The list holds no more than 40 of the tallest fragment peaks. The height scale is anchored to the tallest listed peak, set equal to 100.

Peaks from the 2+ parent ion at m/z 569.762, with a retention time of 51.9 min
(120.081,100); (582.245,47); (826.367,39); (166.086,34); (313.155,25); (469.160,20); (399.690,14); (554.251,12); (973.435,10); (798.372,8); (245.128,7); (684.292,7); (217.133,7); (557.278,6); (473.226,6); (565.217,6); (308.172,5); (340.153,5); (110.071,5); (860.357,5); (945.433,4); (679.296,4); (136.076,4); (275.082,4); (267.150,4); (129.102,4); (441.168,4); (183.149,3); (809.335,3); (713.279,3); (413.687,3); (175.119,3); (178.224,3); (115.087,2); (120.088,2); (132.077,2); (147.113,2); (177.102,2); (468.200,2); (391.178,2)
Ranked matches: {"NC[+57.0215]GHIPFFF": 0.99}
Calculated monoisotopic mass: 1137.5066 Da | Matched intensity: 85% | Bonds covered: 6 of 8 | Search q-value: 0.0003 | Neutral mass: 1137.509 Da | Residues whose order the peaks leave open: N1-C2, G3-H4
Assignments:
166.09,y1
313.16,y2
557.28,y4
275.08,b2
469.16,b4
582.25,b5
679.30,b6
340.15,b6 2+
826.37,b7
413.69,b7 2+
973.44,b8
565.22,b5-NH3
809.34,b7-NH3
441.17,a4
554.25,a5
798.37,a7
945.43,a8
217.13,internal PF-CO
245.13,internal PF
308.17,internal GHI
468.20,internal C[+57.0215]GHI
110.07,immonium H
120.08,immonium F

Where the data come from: Sample conditions: run type: standard; material: synthetic tryptic peptide pool. MS2 spectra: HCD, acquired on Orbitrap Fusion ETD. The peptides are synthetic standards.